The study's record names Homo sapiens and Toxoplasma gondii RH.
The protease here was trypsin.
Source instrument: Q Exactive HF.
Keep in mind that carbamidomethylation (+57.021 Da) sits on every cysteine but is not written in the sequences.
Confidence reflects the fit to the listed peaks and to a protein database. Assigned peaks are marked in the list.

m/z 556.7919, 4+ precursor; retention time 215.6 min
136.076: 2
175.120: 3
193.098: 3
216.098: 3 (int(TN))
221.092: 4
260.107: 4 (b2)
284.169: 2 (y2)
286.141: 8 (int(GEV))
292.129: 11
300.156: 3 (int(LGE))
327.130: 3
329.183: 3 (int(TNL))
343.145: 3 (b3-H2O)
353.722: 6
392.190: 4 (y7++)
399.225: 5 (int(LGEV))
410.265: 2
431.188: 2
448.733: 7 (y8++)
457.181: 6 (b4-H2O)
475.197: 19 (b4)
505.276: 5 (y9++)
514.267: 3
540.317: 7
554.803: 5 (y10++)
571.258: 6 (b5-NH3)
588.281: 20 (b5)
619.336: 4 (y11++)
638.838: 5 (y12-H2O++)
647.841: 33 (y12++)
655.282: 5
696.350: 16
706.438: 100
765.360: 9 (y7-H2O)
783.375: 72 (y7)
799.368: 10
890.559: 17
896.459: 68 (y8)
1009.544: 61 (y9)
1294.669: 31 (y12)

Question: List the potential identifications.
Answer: MQTNLQTLGEVLLSHSSTHK [99%]

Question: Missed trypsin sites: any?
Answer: Zero missed sites.

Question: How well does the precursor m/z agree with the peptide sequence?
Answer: The m/z should be 556.7902 in theory, so the error is +3.0 ppm.